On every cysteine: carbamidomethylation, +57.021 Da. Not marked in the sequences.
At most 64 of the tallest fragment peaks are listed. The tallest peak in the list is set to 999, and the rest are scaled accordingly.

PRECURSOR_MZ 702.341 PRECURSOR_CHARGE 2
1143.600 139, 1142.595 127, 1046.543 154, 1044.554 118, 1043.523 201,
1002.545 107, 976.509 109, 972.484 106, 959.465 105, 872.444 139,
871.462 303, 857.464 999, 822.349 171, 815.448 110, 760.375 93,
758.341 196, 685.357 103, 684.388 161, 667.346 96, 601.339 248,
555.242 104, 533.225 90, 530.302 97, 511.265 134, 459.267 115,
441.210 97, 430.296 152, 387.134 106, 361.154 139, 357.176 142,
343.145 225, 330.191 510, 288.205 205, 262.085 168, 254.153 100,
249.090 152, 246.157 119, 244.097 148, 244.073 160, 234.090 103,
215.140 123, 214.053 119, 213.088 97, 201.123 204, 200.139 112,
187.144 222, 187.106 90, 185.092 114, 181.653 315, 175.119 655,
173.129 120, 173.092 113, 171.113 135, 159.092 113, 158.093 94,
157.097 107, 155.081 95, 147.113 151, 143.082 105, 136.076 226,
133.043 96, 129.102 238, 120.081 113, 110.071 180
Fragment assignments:
y1 175.119
y7 857.464
y8 972.484
y9 1043.523
y10 1142.595
b2 262.085
b3 361.154
y1-NH3 158.093
b2-H2O 244.073
b3-H2O 343.145
a1 133.043
a2 234.090
immonium H 110.071
immonium F 120.081
y10 13C 1143.600
Leading candidate: CTVADPTLFSHR, probability 90%
PTMs: only the fixed ones
Backbone bonds with an ion: 5 of 11
Protein match: Purine nucleoside phosphorylase Rv2149c (Rv2149c, P9WKD5)
Position in protein: 224-235
Precursor neutral mass: 1402.667 Da

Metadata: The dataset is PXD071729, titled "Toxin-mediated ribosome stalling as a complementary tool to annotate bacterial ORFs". Derived from Mycobacterium tuberculosis H37Rv. The proteins underwent trypsin digestion. Data were collected on Orbitrap Eclipse.